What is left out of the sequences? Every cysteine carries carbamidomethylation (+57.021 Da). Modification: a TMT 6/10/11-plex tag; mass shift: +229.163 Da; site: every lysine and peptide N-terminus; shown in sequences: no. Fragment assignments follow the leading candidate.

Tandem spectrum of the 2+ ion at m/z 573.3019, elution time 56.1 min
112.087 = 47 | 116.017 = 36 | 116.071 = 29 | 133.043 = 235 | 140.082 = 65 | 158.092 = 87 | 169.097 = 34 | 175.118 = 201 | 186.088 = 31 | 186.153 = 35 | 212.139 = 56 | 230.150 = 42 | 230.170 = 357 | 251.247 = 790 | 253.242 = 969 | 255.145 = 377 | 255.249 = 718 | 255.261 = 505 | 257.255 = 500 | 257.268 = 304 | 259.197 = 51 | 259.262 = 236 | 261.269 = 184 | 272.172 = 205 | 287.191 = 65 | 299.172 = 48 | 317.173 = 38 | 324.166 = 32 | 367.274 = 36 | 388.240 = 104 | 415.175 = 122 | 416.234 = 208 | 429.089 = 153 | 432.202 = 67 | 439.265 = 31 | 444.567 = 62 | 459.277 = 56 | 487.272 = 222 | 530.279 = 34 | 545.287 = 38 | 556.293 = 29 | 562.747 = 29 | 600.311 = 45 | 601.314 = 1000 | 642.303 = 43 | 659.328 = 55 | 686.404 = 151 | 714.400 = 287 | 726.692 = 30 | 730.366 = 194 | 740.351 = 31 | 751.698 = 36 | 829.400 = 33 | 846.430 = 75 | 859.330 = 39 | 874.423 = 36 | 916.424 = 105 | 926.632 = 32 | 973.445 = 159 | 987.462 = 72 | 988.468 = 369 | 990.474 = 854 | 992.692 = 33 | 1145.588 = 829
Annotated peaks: 175.12 -> y1 +R, 272.17 -> y2 +P, 432.20 -> y3 +C, 545.29 -> y4 +L, 659.33 -> y5 +N, 730.37 -> y6 +A, 287.19 -> b1 +G, 416.23 -> b2 +E, 487.27 -> b3 +A, 601.31 -> b4 +N, 714.40 -> b5 +L, 874.42 -> b6 +C, 158.09 -> y1-NH3, 255.15 -> y2-NH3, 415.18 -> y3-NH3, 642.30 -> y5-NH3, 259.20 -> a1, 388.24 -> a2, 459.28 -> a3, 686.40 -> a5, 846.43 -> a6, 1145.59 -> p, 299.17 -> internal ANL, 112.09 -> imm. R-NH3, 133.04 -> imm. C(cam), 230.17 -> tag ion
Call: GEANLCPR
Confidence: 99%
Mods: only the fixed ones
Formula: C44[13C]4H81N14[15N]O15S
Explained intensity: 43%
Bonds covered: 7 of 7
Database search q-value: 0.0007
Neutral mass: 1144.589 Da
Specificity: one end was not made by the enzyme
Order taken from the database: none

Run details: The sample was prepared from Cyprinodon variegatus. Sample conditions: run type: fraction series; material: liver; sex: male; TMT mix: 5 ethinyl estradiol 100 ng/L pools and 5 solvent control (DMSO) pools; time: 7 days exposure. The sample was digested using trypsin. What were the spectra measured on? LTQ Orbitrap Elite.